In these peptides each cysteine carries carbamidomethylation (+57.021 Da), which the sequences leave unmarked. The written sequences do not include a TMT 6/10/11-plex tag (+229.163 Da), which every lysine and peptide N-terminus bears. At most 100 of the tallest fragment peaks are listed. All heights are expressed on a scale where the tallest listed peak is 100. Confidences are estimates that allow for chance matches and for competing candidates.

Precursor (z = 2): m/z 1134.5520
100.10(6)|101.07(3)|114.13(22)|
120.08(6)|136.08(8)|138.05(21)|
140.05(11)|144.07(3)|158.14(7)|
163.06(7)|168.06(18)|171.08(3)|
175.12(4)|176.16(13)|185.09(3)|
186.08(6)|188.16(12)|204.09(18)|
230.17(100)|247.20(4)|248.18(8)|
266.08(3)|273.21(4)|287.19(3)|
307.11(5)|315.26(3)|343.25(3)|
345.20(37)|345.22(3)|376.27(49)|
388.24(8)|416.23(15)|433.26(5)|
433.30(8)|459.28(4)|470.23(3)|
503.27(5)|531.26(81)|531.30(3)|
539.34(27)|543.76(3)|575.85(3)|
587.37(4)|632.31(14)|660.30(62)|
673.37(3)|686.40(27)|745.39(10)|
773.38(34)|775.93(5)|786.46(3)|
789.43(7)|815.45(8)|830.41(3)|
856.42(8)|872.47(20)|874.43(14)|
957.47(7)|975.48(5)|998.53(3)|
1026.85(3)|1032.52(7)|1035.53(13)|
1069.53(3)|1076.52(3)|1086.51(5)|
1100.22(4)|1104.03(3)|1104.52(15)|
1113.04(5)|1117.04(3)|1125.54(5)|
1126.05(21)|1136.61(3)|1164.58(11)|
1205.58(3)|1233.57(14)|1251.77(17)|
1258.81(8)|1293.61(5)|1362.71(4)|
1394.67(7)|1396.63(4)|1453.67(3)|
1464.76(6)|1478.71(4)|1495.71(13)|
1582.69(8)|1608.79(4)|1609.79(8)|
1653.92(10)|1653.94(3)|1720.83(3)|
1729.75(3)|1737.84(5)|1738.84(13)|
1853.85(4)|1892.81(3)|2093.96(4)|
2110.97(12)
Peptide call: N[Deamidated]ADEITTEEYGEFYK
Match probability: 99%
PTMs: deamidation on N1 | Molecular formula: C96[13C]8H152N18[15N]2O36 | Error: +0.3 ppm | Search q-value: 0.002 | Measured neutral mass: 2267.089 Da
Peak identities: 230.17 = tag ion, 531.26 = b3, 660.30 = b4, 376.27 = y1, 345.20 = b1, 773.38 = b5, 539.34 = y2, 686.40 = y3, 1126.05 = parent-NH3++, 872.47 = y5, 1104.52 = b8, 416.23 = b2, 874.43 = b6, 632.31 = a4, 1233.57 = b9, 1495.71 = y10, 1035.53 = y6, 1164.58 = y7, 745.39 = a5, 856.42 = b6-H2O, 1582.69 = b12, 815.45 = y4, 136.08 = imm(Y), 388.24 = a2, 957.47 = b7-H2O, 1394.67 = y9, 120.08 = imm(F), 503.27 = a3, 975.48 = b7, 1086.51 = b8-H2O, 1293.61 = y8, 1737.84 = y12, 1125.54 = parent-H2O++, 1396.63 = b10, 1608.79 = y11, 1729.75 = b13, 1892.81 = b14

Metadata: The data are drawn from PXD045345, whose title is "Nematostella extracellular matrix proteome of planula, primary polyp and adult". This sample is of Nematostella vectensis origin. Sample details: material: decellularized mesoglea (extracellular matrix). The protease here was trypsin. Spectra from Q Exactive.